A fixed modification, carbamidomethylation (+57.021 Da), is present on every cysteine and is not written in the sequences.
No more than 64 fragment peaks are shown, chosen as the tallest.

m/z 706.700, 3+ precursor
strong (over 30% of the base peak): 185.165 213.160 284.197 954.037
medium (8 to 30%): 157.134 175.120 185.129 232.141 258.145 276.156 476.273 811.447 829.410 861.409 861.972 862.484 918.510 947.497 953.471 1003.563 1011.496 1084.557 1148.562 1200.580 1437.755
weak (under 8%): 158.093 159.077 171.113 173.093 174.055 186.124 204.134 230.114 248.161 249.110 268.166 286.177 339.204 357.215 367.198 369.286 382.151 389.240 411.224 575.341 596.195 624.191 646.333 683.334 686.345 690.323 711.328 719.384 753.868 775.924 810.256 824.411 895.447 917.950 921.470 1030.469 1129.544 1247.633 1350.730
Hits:
1. VLAIGGTAGMVHPSTGFM[Oxidation]ISR, high
Chemical formula: C92H152N26O27S2
Backbone bonds with an ion: 8 of 20
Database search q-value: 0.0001
Protein: lycopene beta-cyclase (LCYB, Q4VKB6)
Taxon: Chlamydomonas reinhardtii
Neutral mass: 2117.078 Da
Order taken from the database: V1-L2, G5-T7, A8-M10, P13-S20
Annotated peaks: a2 = 185.165; b2 = 213.160; b3 = 284.197; y9-CH4SO = 947.497; y9 = 1011.496; internal LA-CO = 157.134; y17++ = 861.409; y1 = 175.120; y17-CH4SO++ = 829.410; y10-CH4SO = 1084.557; y10 = 1148.562; internal LA = 185.129; y19++ = 953.471; internal GTA = 230.114; y18++ = 917.950; internal IG = 171.113; y11 = 1247.633; internal GT = 159.077; y19-CH4SO++ = 921.470; y1-NH3 = 158.093; y14++ = 753.868; internal TA = 173.093
Likely interfering peptide: IVAITALSEKKGGFEVSIEK, charge 3, m/z 707.07; its peaks: y2 = 276.156; y3 = 389.240; y4 = 476.273; y5 = 575.341; y12 = 1350.730; y13 = 1437.755

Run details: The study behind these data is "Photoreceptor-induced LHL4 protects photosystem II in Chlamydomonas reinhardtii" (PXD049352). The sample originates from Chlamydomonas reinhardtii. The sample was digested using trypsin. The measurements were made on Orbitrap Exploris 480.